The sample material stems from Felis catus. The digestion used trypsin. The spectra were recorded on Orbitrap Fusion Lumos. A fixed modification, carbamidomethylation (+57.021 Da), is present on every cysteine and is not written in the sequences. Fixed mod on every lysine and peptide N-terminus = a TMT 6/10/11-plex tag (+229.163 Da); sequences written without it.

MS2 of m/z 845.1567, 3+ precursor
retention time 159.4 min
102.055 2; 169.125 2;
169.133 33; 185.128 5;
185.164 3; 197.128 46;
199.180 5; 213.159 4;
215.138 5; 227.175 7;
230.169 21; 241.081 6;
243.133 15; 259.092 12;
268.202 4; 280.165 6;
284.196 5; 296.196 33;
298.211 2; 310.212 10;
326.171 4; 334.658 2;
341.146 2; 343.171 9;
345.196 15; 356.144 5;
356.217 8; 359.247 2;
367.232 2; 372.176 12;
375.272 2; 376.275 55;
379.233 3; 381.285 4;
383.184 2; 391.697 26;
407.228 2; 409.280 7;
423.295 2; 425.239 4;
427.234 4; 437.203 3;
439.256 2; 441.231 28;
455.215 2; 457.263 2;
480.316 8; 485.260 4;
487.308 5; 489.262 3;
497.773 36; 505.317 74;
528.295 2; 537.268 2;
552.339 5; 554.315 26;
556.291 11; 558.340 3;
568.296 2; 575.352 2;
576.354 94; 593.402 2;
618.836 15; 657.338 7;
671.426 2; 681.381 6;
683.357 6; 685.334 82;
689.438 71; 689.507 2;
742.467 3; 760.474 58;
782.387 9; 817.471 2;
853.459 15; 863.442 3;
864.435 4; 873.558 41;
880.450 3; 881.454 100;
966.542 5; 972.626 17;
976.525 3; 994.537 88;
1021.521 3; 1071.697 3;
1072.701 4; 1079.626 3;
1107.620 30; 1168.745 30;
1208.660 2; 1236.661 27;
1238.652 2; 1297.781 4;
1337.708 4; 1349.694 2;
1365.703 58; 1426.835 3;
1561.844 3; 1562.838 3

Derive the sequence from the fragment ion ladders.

At charge 3+, a precursor m/z of 845.1567 gives a neutral mass of 2532.448 Da.

We read the y series from the C-terminus, starting from water plus a proton (19.018):
y1 376.275: +357.257 = K(+229.16)
y2 505.317: +129.042 = E
y3 576.354: +71.037 = A
y4 689.438: +113.084 = L/I
y5 760.474: +71.036 = A
y6 873.558: +113.084 = L/I
y7 972.626: +99.068 = V
y8 1071.697: +99.071 = V
y9 1168.745: +97.048 = P
y10 1297.781: +129.036 = E
y11 1426.835: +129.054 = E
MH+ - last y ion: 1106.62 = a stretch that the mass alone does not identify

The b series goes from the N-terminus, and its starting value is a proton (1.007):
b1 345.196: +344.189 = D with the terminal +229.16
b3 556.291: +211.095 = possibly N + P
b4 685.334: +129.043 = E
b5 782.387: +97.053 = P
b6 881.454: +99.067 = V
b7 994.537: +113.083 = L/I
b8 1107.620: +113.083 = L/I
b9 1236.661: +129.041 = E
b10 1365.703: +129.042 = E

These singly charged ions give only part of the sequence: D[211.095]EPVLLEEPVVLALAEK. Leu and Ile weigh the same, so both are written L.

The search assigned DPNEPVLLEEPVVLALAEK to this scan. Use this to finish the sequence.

- PN: calculated 211.096, observed 211.095
The whole peptide comes to 2532.446 Da, against 2532.448 measured.

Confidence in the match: 0.99
Assigned peaks: 376.275 is y1 | 505.317 is y2 | 576.354 is y3 | 689.438 is y4 | 760.474 is y5 | 873.558 is y6 | 972.626 is y7 | 1071.697 is y8 | 1168.745 is y9 | 1297.781 is y10 | 1426.835 is y11 | 345.196 is b1 | 556.291 is b3 | 685.334 is b4 | 782.387 is b5 | 881.454 is b6 | 994.537 is b7 | 1107.620 is b8 | 1236.661 is b9 | 1365.703 is b10 | 359.247 is y1-NH3 | 487.308 is y2-H2O | 558.340 is y3-H2O | 280.165 is y3-NH3^2 | 671.426 is y4-H2O | 742.467 is y5-H2O | 863.442 is b6-H2O | 864.435 is b6-NH3 | 976.525 is b7-H2O | 528.295 is a3 | 657.338 is a4 | 853.459 is a6 | 966.542 is a7 | 1079.626 is a8 | 1337.708 is a10 | 169.133 is internal-PV-CO | 185.128 is internal-LA | 185.164 is internal-VL-CO | 197.128 is internal-PV | 199.180 is internal-LL-CO | 213.159 is internal-VL | 215.138 is internal-LE-CO | 227.175 is internal-LL | 241.081 is internal-EE-H2O | 243.133 is internal-LE | 259.092 is internal-EE | 284.196 is internal-VLA | 296.196 is internal-PVV | 298.211 is internal-LAL | 310.212 is internal-PVL | 326.171 is internal-EPV | 341.146 is internal-PNE | 356.144 is internal-EEP | 356.217 is internal-LLE | 372.176 is internal-LEE | 409.280 is internal-PVVL | 423.295 is internal-PVLL | 425.239 is internal-EPVV | 439.256 is internal-EPVL | 455.215 is internal-EEPV | 480.316 is internal-PVVLA | 485.260 is internal-LLEE | 537.268 is internal-PNEPV | 552.339 is internal-PVLLE | 593.402 is internal-PVVLAL | 681.381 is internal-PVLLEE | 102.055 is imm E | 230.169 is tag ion | 1072.701 is y8 iso1